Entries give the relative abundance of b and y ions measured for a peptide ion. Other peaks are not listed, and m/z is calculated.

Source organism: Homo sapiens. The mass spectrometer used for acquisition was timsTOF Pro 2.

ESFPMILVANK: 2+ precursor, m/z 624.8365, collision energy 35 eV
544.345 <80> (y5+)
657.429 <78> (y6+)
788.470 <59> (y7+)
885.523 <97> (y8+)
1119.623 <100> (y10+)

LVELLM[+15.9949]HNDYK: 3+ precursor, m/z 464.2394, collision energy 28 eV
310.176 <76> (y2+)
342.202 <100> (b3+)
412.174 <84> (y6++)
425.203 <53> (y3+)
455.286 <45> (b4+)
468.716 <66> (y7++)
525.258 <86> (y8++)
539.246 <74> (y4+)
568.370 <84> (b5+)
589.779 <64> (y9++)
639.313 <82> (y10++)
676.305 <65> (y5+)
823.340 <37> (y6+)
936.424 <83> (y7+)
1049.508 <48> (y8+)
1178.551 <59> (y9+)

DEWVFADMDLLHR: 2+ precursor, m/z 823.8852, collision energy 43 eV
425.262 <72> (y3+)
431.156 <48> (b3+)
530.225 <51> (b4+)
677.293 <56> (b5+)
784.413 <27> (y6+)
899.440 <49> (y7+)
970.477 <100> (y8+)
994.398 <48> (b8+)
1117.546 <24> (y9+)
1216.614 <36> (y10+)

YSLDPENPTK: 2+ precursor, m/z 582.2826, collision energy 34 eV
248.160 <15> (y2+)
251.103 <24> (b2+)
345.213 <26> (y3+)
364.187 <11> (b3+)
459.256 <39> (y4+)
479.214 <13> (b4+)
576.266 <9> (b5+)
588.299 <14> (y5+)
685.352 <100> (y6+)
705.309 <10> (b6+)
800.378 <88> (y7+)
819.352 <4> (b7+)
913.463 <60> (y8+)
1000.495 <10> (y9+)
1017.452 <11> (b9+)

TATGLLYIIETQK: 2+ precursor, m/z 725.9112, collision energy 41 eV
331.161 <52> (b4+)
376.219 <58> (y3+)
444.245 <47> (b5+)
505.262 <56> (y4+)
557.329 <52> (b6+)
618.346 <37> (y5+)
720.393 <53> (b7+)
731.430 <38> (y6+)
833.477 <36> (b8+)
894.493 <100> (y7+)
1007.577 <60> (y8+)
1120.661 <36> (y9+)
1177.683 <36> (y10+)
1278.730 <31> (y11+)

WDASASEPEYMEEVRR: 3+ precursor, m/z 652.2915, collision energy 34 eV
302.114 <36> (b2+)
373.151 <18> (b3+)
531.220 <32> (b5+)
559.331 <10> (y4+)
604.790 <38> (y9++)
669.311 <39> (y10++)
688.374 <21> (y5+)
712.827 <57> (y11++)
748.346 <25> (y12++)
791.862 <27> (y13++)
827.380 <28> (y14++)
884.894 <100> (y15++)
982.477 <18> (y7+)
1208.573 <4> (y9+)

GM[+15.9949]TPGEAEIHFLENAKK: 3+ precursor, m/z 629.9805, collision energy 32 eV
306.112 <57> (b3+)
346.245 <30> (y3+)
493.775 <43> (y8++)
550.317 <30> (y9++)
589.330 <74> (y5+)
650.356 <100> (y11++)
702.414 <58> (y6+)
714.878 <54> (y12++)
743.388 <82> (y13++)
791.915 <76> (y14++)
842.439 <57> (y15++)
849.483 <51> (y7+)
986.542 <29> (y8+)
1099.626 <7> (y9+)
1228.668 <18> (y10+)

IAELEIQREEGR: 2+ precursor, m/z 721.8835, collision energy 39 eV
232.140 <70> (y2+)
314.171 <68> (b3+)
361.183 <94> (y3+)
427.255 <92> (b4+)
490.226 <83> (y4+)
556.298 <79> (b5+)
646.327 <46> (y5+)
1082.584 <100> (b9+)
1211.627 <37> (b10+)
1329.676 <61> (y11+)

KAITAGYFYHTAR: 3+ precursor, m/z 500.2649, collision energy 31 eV
313.223 <67> (b3+)
479.233 <62> (y7++)
484.263 <48> (y4+)
542.330 <41> (b6+)
543.262 <65> (y9++)
593.786 <72> (y10++)
627.319 <64> (b11++)
647.326 <60> (y5+)
650.328 <100> (y11++)
705.393 <64> (b7+)
794.394 <46> (y6+)
1014.479 <54> (y8+)
1085.516 <34> (y9+)
1186.564 <55> (y10+)
1299.648 <30> (y11+)

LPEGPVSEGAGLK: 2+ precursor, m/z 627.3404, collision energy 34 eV
397.208 <81> (b4+)
445.277 <62> (y5+)
593.329 <100> (b6+)
661.352 <13> (y7+)
760.420 <89> (y8+)
857.473 <87> (y9+)
914.494 <91> (y10+)
994.484 <53> (b11+)
1043.537 <58> (y11+)
1140.589 <10> (y12+)

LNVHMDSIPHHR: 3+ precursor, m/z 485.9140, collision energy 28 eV
273.648 <68> (y4++)
312.178 <68> (y2+)
449.237 <60> (y3+)
496.740 <64> (y8++)
546.290 <100> (y4+)
565.270 <54> (y9++)
614.804 <81> (y10++)
659.374 <34> (y5+)
671.825 <79> (y11++)
710.329 <7> (b6+)
746.406 <21> (y6+)
797.361 <38> (b7+)
861.433 <52> (y7+)
910.445 <42> (b8+)
992.473 <52> (y8+)
1129.532 <16> (y9+)

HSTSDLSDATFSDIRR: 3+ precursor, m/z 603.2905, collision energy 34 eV
413.178 <95> (b4+)
483.262 <100> (y8++)
528.205 <61> (b5+)
584.291 <20> (y10++)
640.833 <30> (y11++)
641.289 <49> (b6+)
646.363 <19> (y5+)
741.863 <44> (y13++)
792.387 <67> (y14++)
793.432 <13> (y6+)
835.903 <78> (y15++)
843.348 <34> (b8+)
914.385 <20> (b9+)
1015.433 <34> (b10+)
1080.543 <29> (y9+)